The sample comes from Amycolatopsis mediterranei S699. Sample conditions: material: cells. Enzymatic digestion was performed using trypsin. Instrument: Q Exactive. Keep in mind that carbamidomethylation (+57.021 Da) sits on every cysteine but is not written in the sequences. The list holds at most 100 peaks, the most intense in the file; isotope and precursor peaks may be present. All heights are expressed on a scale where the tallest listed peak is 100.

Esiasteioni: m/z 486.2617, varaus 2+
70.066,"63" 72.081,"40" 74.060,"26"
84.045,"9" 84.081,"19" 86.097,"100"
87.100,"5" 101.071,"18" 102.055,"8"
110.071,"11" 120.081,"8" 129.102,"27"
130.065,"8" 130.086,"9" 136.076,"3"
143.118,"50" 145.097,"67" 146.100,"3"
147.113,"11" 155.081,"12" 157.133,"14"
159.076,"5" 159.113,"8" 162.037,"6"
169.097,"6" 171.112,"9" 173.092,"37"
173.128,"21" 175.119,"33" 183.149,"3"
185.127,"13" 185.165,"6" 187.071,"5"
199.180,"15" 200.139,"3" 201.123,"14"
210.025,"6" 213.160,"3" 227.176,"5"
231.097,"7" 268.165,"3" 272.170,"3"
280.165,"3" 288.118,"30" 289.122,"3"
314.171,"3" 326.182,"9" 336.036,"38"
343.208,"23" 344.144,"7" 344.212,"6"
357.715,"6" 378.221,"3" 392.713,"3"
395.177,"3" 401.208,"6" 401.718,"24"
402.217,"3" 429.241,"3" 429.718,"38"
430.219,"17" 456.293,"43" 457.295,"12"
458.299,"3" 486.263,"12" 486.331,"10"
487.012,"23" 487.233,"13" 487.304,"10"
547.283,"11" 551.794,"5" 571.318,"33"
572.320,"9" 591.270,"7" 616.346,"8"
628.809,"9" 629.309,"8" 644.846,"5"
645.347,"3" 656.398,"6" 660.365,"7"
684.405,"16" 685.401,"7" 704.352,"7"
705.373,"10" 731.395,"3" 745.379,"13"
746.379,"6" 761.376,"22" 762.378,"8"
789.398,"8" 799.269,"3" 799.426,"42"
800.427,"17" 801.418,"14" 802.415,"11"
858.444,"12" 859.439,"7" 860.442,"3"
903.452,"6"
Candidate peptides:
1. TADLDIPAR [0.99]
Calculated mass: 970.5084 Da; Matched intensity: 45%; Cleavages seen: 6 of 8; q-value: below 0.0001; Protein match: Thiamine-monophosphate kinase (thiL, A0A9R0NTB7); Location: 241-249; Protein's organism: Amycolatopsis mediterranei; Precursor neutral mass: 970.509 Da; Residues the ladder does not order: T1-A2, P7-A8
Marked peaks:
70.066,Imm-P
74.060,a(1)
86.097,Imm-L/I
87.100,Imm-L/I isotope
145.097,a(2)
146.100,a(2) isotope
155.081,b(2)-H2O
159.076,internal AD-CO
169.097,internal PA
173.092,b(2)
175.119,y(1)
187.071,internal AD
288.118,b(3)
289.122,b(3) isotope
326.182,y(3)-NH3
343.208,y(3)
344.144,internal DLD
344.212,y(3) isotope
401.208,b(4)
456.293,y(4)
457.295,y(4) isotope
458.299,y(4) 2nd isotope
486.263,p 2+
571.318,y(5)
572.320,y(5) isotope
684.405,y(6)
799.426,y(7)
800.427,y(7) isotope